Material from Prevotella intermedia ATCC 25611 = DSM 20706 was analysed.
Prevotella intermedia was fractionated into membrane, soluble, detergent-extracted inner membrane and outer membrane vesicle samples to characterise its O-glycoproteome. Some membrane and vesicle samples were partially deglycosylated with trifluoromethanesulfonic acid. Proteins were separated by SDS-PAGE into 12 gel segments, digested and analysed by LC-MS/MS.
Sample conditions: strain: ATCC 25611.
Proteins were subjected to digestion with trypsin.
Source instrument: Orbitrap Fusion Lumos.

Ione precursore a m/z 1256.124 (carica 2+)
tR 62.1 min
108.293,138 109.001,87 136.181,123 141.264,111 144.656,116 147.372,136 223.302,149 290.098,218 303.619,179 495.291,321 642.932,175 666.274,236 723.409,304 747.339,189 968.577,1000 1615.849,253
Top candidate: SSDASAFMVGTDGFAVPLGNLIDVK
Certainty: 60%
Precursor neutral mass: 2510.233 Da
Peaks accounted for: 290.10 -> b(3), 495.29 -> int PLGNL, 666.27 -> b(7), 968.58 -> y(9), 1615.85 -> y(16)